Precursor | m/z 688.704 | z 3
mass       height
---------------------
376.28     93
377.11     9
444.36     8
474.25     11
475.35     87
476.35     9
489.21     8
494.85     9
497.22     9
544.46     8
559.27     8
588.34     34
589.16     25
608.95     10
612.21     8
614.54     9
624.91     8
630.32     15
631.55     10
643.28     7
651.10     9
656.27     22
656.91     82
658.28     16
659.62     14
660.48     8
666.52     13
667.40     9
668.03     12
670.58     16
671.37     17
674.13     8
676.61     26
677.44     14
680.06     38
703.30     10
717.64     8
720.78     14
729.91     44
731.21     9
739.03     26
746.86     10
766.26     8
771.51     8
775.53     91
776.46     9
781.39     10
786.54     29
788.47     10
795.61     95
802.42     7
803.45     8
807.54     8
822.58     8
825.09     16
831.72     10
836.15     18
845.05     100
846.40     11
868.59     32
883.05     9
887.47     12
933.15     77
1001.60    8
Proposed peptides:
#1 AQESVGIYEVTHQFVK[+229.1629] - very strong
Modified residues: a TMT 6/10/11-plex tag on K16
Calculated mass: 2063.0890 Da
Share of listed intensity explained: 47%
Bond coverage: 10 of 15
Interpreted peaks: 376.28 y(1) | 377.11 y(1) iso1 | 475.35 y(2) | 476.35 y(2) iso1 | 489.21 b(9)++ | 497.22 b(5)-H2O | 608.95 y(8)++ | 746.86 y(10)++ | 775.53 y(11)++ | 795.61 b(14)++ | 825.09 y(12)++ | 845.05 b(15)++ | 868.59 y(13)++ | 887.47 y(5) | 933.15 y(14)++

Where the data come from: The material is from Homo sapiens. Conditions of this sample: strain: SH-SY5Y; material: cell lysate; extract: streptavidin enrichment of probe-labelled proteins. Proteolysis was carried out with trypsin. Acquired on Orbitrap Fusion Lumos with CID. Fragment masses are of low resolution, good to about 0.5 m/z.